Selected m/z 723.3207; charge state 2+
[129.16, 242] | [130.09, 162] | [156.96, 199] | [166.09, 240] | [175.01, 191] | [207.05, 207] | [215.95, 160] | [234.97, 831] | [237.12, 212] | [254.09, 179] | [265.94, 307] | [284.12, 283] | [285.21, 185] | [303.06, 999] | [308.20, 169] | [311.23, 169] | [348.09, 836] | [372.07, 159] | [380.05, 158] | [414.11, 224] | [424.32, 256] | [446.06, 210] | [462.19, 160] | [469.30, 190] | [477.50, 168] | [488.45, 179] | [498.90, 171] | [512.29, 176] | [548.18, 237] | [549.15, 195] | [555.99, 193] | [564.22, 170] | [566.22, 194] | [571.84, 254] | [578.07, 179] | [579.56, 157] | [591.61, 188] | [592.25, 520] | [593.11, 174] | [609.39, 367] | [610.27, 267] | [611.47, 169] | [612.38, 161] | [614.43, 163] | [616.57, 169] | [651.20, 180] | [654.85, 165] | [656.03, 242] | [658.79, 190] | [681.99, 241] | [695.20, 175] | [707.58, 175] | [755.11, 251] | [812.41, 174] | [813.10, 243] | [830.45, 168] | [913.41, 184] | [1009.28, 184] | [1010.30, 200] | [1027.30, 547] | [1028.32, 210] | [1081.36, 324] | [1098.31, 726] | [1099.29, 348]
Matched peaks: 175.01: y(1) +R | 303.06: y(2) +Q | 592.25: y(5) +SSD | 755.11: y(6) +Y | 1027.30: y(9) +NTG | 1098.31: y(10) +A | 234.97: b(2) +M[Oxidation]S | 348.09: b(3) +L | 156.96: y(1)-H2O | 1009.28: y(9)-H2O | 1081.36: y(10)-NH3 | 207.05: a(2) | 1010.30: b(10)-H2O or y(9)-NH3 | 593.11: y(5) isotope | 1099.29: y(10) isotope
Leading candidate: M[Oxidation]SLANTGYSSDQR
Probability: 0.99
Other candidates: none close
Calculated mass: 1444.6253 Da; Precursor mass error: +1.1 ppm; Taxon: Rattus norvegicus; Residues the ladder does not order: M1-S2, N5-G7, S9-D11

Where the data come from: Biological source: Rattus norvegicus. MS used: Orbitrap Fusion Lumos. Expect fragment mass errors of up to 0.5 m/z.